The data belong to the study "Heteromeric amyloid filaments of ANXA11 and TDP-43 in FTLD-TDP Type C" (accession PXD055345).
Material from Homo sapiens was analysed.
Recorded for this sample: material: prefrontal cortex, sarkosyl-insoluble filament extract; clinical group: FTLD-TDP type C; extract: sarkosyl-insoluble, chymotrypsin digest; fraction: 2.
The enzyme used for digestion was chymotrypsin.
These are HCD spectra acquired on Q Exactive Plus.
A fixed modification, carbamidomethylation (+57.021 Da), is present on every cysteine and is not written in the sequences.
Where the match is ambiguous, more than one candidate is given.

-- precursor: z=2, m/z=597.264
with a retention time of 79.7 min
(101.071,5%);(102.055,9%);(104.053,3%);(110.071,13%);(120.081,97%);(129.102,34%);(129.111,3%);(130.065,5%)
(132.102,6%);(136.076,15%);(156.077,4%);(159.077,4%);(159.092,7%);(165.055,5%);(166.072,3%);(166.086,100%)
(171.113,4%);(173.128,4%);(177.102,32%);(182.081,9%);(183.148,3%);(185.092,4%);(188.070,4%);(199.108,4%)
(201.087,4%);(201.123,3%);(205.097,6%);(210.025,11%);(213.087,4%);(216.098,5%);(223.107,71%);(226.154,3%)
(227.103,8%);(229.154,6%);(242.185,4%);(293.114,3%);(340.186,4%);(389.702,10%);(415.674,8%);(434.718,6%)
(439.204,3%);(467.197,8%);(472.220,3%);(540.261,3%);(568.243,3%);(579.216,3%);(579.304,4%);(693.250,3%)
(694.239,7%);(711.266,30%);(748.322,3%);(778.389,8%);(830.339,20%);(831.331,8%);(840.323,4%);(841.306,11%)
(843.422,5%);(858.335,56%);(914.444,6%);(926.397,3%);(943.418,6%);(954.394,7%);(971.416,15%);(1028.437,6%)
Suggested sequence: NTNHEDFIGF
Confidence in the match: 0.99
Other contenders: none in contention
Elemental formula: C53H72N14O18
Theoretical neutral mass: 1192.5149 Da
Intensity explained: 64%
Bond coverage: 6 of 9
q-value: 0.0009
Cleavage: one end was not made by the enzyme
Ion assignments:
(101.071,5%) "unassigned";(102.055,9%) "Imm-E";(104.053,3%) "unassigned";(110.071,13%) "Imm-H";(120.081,97%) "Imm-F";(129.102,34%) "unassigned";(129.111,3%) "unassigned";(130.065,5%) "unassigned"
(132.102,6%) "unassigned";(136.076,15%) "unassigned";(156.077,4%) "unassigned";(159.077,4%) "unassigned";(159.092,7%) "unassigned";(165.055,5%) "unassigned";(166.072,3%) "unassigned";(166.086,100%) "y1"
(171.113,4%) "internal-IG";(173.128,4%) "unassigned";(177.102,32%) "unassigned";(182.081,9%) "unassigned";(183.148,3%) "unassigned";(185.092,4%) "unassigned";(188.070,4%) "unassigned";(199.108,4%) "unassigned"
(201.087,4%) "unassigned";(201.123,3%) "unassigned";(205.097,6%) "y2-18";(210.025,11%) "unassigned";(213.087,4%) "unassigned";(216.098,5%) "b2";(223.107,71%) "y2";(226.154,3%) "unassigned"
(227.103,8%) "unassigned";(229.154,6%) "unassigned";(242.185,4%) "unassigned";(293.114,3%) "unassigned";(340.186,4%) "unassigned";(389.702,10%) "unassigned";(415.674,8%) "unassigned";(434.718,6%) "unassigned"
(439.204,3%) "a4";(467.197,8%) "b4";(472.220,3%) "unassigned";(540.261,3%) "unassigned";(568.243,3%) "unassigned";(579.216,3%) "b5-17";(579.304,4%) "unassigned";(693.250,3%) "b6-18"
(694.239,7%) "b6-17";(711.266,30%) "b6";(748.322,3%) "unassigned";(778.389,8%) "unassigned";(830.339,20%) "a7";(831.331,8%) "unassigned";(840.323,4%) "b7-18";(841.306,11%) "b7-17"
(843.422,5%) "unassigned";(858.335,56%) "b7";(914.444,6%) "unassigned";(926.397,3%) "unassigned";(943.418,6%) "a8";(954.394,7%) "b8-17";(971.416,15%) "b8";(1028.437,6%) "b9"